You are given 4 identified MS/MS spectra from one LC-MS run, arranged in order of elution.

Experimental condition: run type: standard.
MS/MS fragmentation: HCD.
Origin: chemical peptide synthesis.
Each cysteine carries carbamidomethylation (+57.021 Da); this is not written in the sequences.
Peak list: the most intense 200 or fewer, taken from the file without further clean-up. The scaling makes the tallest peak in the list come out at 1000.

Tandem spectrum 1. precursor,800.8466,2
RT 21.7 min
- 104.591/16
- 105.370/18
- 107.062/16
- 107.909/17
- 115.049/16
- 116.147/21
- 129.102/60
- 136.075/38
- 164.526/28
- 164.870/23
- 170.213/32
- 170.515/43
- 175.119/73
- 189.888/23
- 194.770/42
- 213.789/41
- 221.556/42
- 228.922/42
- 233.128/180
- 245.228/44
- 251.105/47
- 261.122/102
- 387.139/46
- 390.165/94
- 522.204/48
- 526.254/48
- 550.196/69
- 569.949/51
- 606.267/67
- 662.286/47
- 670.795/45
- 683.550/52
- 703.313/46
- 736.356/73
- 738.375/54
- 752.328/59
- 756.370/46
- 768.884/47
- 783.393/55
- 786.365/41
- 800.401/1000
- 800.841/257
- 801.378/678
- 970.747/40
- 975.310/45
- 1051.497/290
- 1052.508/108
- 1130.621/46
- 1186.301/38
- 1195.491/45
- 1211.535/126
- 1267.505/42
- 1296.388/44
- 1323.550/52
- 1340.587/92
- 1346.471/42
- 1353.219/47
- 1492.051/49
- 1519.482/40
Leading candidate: PYECPECGKTFGR (confidence 90%)
Monoisotopic mass: 1599.6810 Da | Precursor mass error: -1.5 ppm
Matched peaks: imm Y (136.075), y(1) (175.119), a(2) (233.128), b(2) (261.122), b(3) (390.165), a(4) (522.204), y(9)++ (526.254), b(4) (550.196), y(10)++ (606.267), y(11)-NH3++ (662.286), y(11)++ (670.795), y(12)++ (752.328), y(9) (1051.497), y(9) M+1 (1052.508), y(10) (1211.535), y(11)-NH3 (1323.550), y(11) (1340.587)

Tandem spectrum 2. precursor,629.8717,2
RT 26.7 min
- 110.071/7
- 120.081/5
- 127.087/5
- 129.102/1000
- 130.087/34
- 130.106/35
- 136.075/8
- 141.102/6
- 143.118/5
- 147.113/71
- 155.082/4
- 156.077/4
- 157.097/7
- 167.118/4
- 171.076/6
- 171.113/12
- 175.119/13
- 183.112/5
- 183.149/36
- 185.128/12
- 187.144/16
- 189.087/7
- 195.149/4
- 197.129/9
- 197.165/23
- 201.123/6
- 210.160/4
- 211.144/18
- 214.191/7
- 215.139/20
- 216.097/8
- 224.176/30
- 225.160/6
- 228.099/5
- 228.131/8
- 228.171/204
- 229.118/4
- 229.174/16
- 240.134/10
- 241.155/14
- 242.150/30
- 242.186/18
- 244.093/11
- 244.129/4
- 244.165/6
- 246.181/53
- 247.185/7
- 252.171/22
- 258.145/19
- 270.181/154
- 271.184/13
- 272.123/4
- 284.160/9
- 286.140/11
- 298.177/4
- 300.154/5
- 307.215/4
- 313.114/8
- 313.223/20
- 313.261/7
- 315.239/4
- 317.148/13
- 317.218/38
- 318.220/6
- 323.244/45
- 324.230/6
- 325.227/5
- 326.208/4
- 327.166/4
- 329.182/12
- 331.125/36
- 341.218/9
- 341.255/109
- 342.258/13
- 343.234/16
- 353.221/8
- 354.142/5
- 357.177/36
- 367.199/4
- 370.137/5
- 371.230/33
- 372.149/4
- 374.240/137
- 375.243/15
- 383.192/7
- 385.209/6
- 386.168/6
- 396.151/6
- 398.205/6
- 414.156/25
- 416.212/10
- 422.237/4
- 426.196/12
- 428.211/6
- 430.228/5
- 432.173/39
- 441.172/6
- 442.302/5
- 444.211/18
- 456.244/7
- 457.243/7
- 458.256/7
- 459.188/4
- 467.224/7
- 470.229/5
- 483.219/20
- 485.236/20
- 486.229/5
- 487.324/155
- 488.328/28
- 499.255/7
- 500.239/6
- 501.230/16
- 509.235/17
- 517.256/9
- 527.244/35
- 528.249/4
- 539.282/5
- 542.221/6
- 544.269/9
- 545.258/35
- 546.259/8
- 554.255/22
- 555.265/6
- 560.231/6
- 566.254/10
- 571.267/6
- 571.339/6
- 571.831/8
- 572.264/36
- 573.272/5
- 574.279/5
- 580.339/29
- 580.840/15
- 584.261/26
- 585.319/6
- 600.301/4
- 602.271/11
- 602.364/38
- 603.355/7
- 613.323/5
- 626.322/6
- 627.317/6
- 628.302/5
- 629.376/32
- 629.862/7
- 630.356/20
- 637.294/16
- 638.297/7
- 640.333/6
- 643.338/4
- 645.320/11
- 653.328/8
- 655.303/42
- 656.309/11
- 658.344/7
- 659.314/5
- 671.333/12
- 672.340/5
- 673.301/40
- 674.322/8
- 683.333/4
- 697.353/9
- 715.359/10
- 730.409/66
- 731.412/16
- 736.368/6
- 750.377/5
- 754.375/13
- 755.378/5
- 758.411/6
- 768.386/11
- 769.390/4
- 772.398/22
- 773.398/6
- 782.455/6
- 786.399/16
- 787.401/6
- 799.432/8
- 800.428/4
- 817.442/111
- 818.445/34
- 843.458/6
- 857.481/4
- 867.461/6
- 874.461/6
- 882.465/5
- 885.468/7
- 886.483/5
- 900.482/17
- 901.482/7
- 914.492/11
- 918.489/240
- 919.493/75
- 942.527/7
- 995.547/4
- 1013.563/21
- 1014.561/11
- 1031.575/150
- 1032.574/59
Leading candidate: VKITSGADLGAVK (confidence 99%)
Monoisotopic mass: 1257.7293 Da | Precursor mass error: -0.3 ppm
Matched peaks: y(1)-H2O (129.102), y(1)-NH3 (130.087), y(1)-H2O M+1 (130.106), int LG-CO (143.118), y(1) (147.113), int TS-H2O (171.076), int LG (171.113), int IT-CO (187.144), int TS (189.087), int IT-H2O (197.129), int DL-CO (201.123), b(2)-H2O (210.160), b(2)-NH3 (211.144), int KI-CO (214.191), int IT (215.139), int SGA (216.097), b(2) (228.171), int DL (229.118), b(2) M+1 (229.174), int LGA (242.150), int KI (242.186), int GAD (244.093), y(2) (246.181), y(2) M+1 (247.185), int DLG (286.140), int ADL (300.154), a(3) (313.261), int TSGA (317.148), y(3) (317.218), y(3) M+1 (318.220), b(3)-H2O (323.244), b(3)-NH3 (324.230), int SGAD (331.125), int LGAV (341.218), b(3) (341.255), b(3) M+1 (342.258), int KIT (343.234), int GADL (357.177), y(4) (374.240), y(4) M+1 (375.243), b(4) (442.302), y(5) (487.324), y(5) M+1 (488.328), y(12)-H2O++ (571.339), y(12)++ (580.339), y(12)++ M+1 (580.840), y(6)-NH3 (585.319), y(8) (730.409), y(8) M+1 (731.412), y(9)-H2O (799.432), y(9)-H2O M+1 (800.428), y(9) (817.442), y(9) M+1 (818.445), y(10)-H2O (900.482), y(10)-H2O M+1 (901.482), y(10) (918.489), y(10) M+1 (919.493), b(10) (942.527), b(11)-H2O (995.547), b(11) (1013.563), b(11) M+1 (1014.561), y(11) (1031.575), y(11) M+1 (1032.574)

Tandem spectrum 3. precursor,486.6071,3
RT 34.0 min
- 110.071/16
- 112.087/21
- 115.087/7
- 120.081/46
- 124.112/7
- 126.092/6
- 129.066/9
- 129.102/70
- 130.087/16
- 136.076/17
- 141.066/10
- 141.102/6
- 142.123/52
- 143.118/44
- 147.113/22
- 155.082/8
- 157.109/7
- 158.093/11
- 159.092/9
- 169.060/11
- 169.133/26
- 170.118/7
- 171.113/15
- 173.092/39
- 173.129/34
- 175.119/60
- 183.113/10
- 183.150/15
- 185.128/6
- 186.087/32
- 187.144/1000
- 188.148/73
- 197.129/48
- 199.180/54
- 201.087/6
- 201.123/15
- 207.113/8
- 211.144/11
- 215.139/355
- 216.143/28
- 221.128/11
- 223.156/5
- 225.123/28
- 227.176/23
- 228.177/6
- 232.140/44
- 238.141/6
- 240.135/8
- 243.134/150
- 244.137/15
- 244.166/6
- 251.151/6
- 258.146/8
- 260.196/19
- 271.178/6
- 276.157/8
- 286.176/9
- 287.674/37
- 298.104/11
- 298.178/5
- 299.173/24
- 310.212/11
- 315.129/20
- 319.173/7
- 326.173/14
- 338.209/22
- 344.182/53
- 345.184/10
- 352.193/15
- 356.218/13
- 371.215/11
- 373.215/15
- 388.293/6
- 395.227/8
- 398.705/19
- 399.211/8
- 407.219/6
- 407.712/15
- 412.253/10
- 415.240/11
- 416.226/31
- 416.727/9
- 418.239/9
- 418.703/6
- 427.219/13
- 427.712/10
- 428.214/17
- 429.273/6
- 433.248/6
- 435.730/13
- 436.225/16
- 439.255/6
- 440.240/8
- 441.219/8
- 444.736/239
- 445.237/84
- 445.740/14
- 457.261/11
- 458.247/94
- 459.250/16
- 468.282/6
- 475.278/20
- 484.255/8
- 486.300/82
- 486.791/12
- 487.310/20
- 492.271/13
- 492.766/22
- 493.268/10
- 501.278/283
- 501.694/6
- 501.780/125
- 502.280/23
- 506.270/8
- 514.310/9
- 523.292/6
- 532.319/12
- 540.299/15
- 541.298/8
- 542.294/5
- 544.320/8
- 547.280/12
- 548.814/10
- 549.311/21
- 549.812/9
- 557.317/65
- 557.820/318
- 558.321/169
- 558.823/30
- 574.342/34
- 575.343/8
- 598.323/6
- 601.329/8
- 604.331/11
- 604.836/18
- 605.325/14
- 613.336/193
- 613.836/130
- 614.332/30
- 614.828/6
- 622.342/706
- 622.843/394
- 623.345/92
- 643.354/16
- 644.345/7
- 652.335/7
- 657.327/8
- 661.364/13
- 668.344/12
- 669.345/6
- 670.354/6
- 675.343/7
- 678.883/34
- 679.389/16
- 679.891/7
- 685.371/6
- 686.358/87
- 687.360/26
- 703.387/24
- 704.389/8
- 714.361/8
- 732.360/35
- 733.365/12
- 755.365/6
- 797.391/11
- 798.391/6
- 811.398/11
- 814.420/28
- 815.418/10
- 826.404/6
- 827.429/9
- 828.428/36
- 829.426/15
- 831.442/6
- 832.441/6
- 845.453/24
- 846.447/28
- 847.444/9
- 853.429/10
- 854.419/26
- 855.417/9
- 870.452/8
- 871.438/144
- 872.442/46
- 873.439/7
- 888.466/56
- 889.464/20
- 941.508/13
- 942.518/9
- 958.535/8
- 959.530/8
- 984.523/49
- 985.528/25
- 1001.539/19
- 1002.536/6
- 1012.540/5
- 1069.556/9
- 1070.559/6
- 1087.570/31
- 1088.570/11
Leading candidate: TIELLGQEVSRGR (confidence 99%)
Monoisotopic mass: 1456.7998 Da | Precursor mass error: -0.2 ppm
Matched peaks: imm R-NH3 (112.087), int LG-CO (143.118), y(1)-H2O (157.109), y(1)-NH3 (158.093), int LG (171.113), y(1) (175.119), int GQ (186.087), a(2) (187.144), a(2) M+1 (188.148), b(2)-H2O (197.129), int LL-CO (199.180), b(2) (215.139), b(2) M+1 (216.143), int IE-H2O (225.123), int LL (227.176), int LL M+1 (228.177), y(2) (232.140), y(4)++ (238.141), int IE (243.134), int IE M+1 (244.137), y(5)++ (287.674), int LGQ (299.173), int GQE (315.129), b(3)-H2O (326.173), int IEL-H2O (338.209), b(3) (344.182), b(3) M+1 (345.184), y(6)++ (352.193), int IEL (356.218), y(3)-NH3 (371.215), y(7)-H2O++ (407.219), y(7)-NH3++ (407.712), int LLGQ (412.253), y(7)++ (416.226), y(7)++ M+1 (416.727), int LGQE (428.214), a(4) (429.273), y(8)-H2O++ (435.730), y(8)-NH3++ (436.225), b(4)-H2O (439.255), y(8)++ (444.736), y(8)++ M+1 (445.237), y(8)++ M+2 (445.740), b(4) (457.261), y(4)-NH3 (458.247), y(4)-NH3 M+1 (459.250), y(4) (475.278), y(9)-H2O++ (492.271), y(9)-NH3++ (492.766), y(9)-NH3++ M+1 (493.268), y(9)++ (501.278), y(9)++ M+1 (501.780), y(9)++ M+2 (502.280), y(10)-H2O++ (548.814), y(10)-NH3++ (549.311), y(10)-NH3++ M+1 (549.812), y(5)-NH3 (557.317), y(10)++ (557.820), y(10)++ M+1 (558.321), y(10)++ M+2 (558.823), y(5) (574.342), y(5) M+1 (575.343), b(11)-H2O++ (604.836), b(11)-NH3++ (605.325), y(11)-H2O++ (613.336), y(11)-H2O++ M+1 (613.836), y(11)-H2O++ M+2 (614.332), y(11)++ (622.342), y(11)++ M+1 (622.843), y(11)++ M+2 (623.345), y(12)++ (678.883), y(12)++ M+1 (679.389), y(12)++ M+2 (679.891), y(6)-H2O (685.371), y(6)-NH3 (686.358), y(6)-NH3 M+1 (687.360), y(6) (703.387), y(6) M+1 (704.389), y(7)-NH3 (814.420), y(7)-NH3 M+1 (815.418), y(7) (831.442), y(7) M+1 (832.441), y(8)-H2O (870.452), y(8)-NH3 (871.438), y(8)-NH3 M+1 (872.442), y(8)-NH3 M+2 (873.439), y(8) (888.466), y(8) M+1 (889.464), y(9)-NH3 (984.523), y(9)-NH3 M+1 (985.528)

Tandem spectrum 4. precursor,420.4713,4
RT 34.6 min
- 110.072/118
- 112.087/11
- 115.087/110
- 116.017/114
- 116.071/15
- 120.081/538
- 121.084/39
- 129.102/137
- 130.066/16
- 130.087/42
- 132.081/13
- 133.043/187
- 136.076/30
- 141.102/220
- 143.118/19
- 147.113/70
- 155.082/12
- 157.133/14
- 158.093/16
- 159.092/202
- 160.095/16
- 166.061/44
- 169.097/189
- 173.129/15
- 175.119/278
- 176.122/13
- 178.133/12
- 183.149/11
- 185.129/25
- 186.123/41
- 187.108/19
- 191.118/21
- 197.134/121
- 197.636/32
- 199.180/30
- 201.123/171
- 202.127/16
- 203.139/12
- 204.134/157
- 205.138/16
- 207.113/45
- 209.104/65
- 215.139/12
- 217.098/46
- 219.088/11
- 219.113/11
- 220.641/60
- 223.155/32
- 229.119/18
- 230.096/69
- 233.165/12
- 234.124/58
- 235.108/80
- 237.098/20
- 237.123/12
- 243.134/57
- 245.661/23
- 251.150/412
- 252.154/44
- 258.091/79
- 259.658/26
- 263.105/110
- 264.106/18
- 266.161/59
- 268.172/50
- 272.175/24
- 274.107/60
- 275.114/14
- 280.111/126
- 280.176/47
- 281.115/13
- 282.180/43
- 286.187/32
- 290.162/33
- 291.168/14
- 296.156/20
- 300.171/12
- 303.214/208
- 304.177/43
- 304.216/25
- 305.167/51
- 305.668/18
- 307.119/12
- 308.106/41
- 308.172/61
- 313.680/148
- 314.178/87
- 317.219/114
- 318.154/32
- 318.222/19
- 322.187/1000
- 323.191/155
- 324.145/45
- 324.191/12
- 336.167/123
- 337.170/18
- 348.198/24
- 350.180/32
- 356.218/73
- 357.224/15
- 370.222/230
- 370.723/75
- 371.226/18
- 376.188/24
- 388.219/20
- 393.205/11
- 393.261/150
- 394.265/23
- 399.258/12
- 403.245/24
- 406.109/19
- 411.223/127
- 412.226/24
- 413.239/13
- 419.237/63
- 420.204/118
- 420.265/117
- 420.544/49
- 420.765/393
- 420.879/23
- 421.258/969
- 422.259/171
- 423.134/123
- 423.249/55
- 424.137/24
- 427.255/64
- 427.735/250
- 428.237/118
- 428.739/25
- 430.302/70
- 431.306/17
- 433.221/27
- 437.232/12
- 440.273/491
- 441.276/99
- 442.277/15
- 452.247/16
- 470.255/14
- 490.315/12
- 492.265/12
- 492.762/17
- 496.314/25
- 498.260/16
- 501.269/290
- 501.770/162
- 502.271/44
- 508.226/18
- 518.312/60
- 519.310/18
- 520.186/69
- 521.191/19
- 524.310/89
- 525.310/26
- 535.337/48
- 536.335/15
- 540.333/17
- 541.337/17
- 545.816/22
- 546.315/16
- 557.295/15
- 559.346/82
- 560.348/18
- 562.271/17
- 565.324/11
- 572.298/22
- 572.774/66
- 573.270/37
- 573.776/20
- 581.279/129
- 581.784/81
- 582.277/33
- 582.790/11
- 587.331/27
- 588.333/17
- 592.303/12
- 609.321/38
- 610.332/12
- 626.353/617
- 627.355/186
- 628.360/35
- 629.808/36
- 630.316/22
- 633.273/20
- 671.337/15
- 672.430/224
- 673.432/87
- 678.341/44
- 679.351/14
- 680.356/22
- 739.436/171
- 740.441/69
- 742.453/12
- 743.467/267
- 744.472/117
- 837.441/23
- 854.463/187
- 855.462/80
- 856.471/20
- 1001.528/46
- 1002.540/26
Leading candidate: LHAVPCFDIWHKR (confidence 99%)
Monoisotopic mass: 1677.8562 Da | Precursor mass error: -0.1 ppm
Matched peaks: imm H (110.072), imm R-NH3 (112.087), imm F (120.081), imm F M+1 (121.084), imm C(cam) (133.043), y(1)-NH3 (158.093), imm W (159.092), imm W M+1 (160.095), y(1) (175.119), y(1) M+1 (176.122), int DI-CO (201.123), int DI-CO M+1 (202.127), int HA (209.104), y(3)++ (220.641), a(2) (223.155), int DI (229.119), int PC-CO (230.096), int FD-CO (235.108), b(2) (251.150), b(2) M+1 (252.154), int PC (258.091), b(5)++ (259.658), int FD (263.105), int FD M+1 (264.106), int HK (266.161), int IW-CO (272.175), int CF-CO (280.111), int CF-CO M+1 (281.115), y(2)-NH3 (286.187), int IW (300.171), y(2) (303.214), b(3)-H2O (304.177), y(2) M+1 (304.216), y(4)-NH3++ (305.167), y(4)-NH3++ M+1 (305.668), int CF (308.106), int HAV (308.172), y(4)++ (313.680), b(3) (322.187), b(3) M+1 (323.191), int WH (324.145), b(3) M+2 (324.191), y(5)++ (370.222), y(5)++ M+1 (370.723), y(5)++ M+2 (371.226), int FDI (376.188), b(4)-H2O (403.245), int CFD (423.134), y(3)-NH3 (423.249), int CFD M+1 (424.137), y(6)++ (427.735), y(6)++ M+1 (428.237), y(6)++ M+2 (428.739), int IWH (437.232), y(3) (440.273), y(3) M+1 (441.276), y(3) M+2 (442.277), a(5) (490.315), y(7)-H2O++ (492.265), y(7)++ (501.269), y(7)++ M+1 (501.770), y(7)++ M+2 (502.271), b(5) (518.312), int PCFD (520.186), int PCFD M+1 (521.191), int IWHK (565.324), y(8)-NH3++ (572.774), y(8)++ (581.279), y(8)++ M+1 (581.784), y(4)-NH3 (609.321), y(4) (626.353), y(4) M+1 (627.355), y(4) M+2 (628.360), y(9)++ (629.808), int PCFDI (633.273), b(6) (678.341), b(6) M+1 (679.351), y(5) (739.436), y(5) M+1 (740.441), y(6)-NH3 (837.441), y(6) (854.463), y(6) M+1 (855.462), y(6) M+2 (856.471), y(7) (1001.528), y(7) M+1 (1002.540)